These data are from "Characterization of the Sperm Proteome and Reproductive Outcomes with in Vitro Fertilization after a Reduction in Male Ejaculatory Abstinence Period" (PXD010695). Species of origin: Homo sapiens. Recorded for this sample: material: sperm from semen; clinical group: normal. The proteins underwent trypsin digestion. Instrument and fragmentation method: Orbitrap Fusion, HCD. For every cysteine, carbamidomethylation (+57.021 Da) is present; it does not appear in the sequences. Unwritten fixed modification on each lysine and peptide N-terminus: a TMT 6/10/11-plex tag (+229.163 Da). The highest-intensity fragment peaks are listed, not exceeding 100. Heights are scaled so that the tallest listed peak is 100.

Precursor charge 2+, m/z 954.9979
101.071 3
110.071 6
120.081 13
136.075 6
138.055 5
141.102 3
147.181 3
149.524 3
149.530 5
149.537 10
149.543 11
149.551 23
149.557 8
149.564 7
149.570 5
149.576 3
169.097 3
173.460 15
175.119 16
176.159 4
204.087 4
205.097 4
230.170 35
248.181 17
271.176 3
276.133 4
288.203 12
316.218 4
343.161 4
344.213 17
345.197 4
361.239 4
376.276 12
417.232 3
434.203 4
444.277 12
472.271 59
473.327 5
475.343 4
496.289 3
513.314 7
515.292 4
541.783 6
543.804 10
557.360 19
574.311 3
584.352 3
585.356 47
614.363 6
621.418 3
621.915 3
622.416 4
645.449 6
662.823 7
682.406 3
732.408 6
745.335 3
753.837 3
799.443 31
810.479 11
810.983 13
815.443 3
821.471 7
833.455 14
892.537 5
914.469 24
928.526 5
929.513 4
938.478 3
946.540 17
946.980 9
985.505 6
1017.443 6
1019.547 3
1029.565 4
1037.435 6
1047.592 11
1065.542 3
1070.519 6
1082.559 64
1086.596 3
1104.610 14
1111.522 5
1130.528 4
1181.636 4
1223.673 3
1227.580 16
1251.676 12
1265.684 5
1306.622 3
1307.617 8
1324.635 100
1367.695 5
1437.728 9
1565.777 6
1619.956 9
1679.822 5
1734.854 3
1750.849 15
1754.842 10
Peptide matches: {"NQLPPICYNYEIR": 0.99}
PTMs: only the fixed ones
Theoretical neutral mass: 1907.9767 Da
Mass error: +2.4 ppm
Intensity explained: 41%
Bonds covered: 8 of 12
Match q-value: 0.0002
Species: Homo sapiens
Precursor neutral mass: 1907.981 Da
Order not shown by the fragments: C7-E11
Fragment matches: y_1 = 175.119; y_2 = 288.203; y_7 = 1017.443; y_8 = 1130.528; y_9 = 1227.580; y_10 = 1324.635; y_10 2+ = 662.823; y_11 = 1437.728; y_12 = 1565.777; b_1 = 344.213; b_2 = 472.271; b_3 = 585.356; b_4 = 682.406; b_6 = 892.537; b_12 = 1734.854; y_2-NH3 = 271.176; y_10-H2O = 1306.622; y_10-NH3 = 1307.617; a_1 = 316.218; a_2 = 444.277; a_3 = 557.360; int(PPICYN) = 745.335; Q immonium = 101.071; Y immonium = 136.075; intact tag = 230.170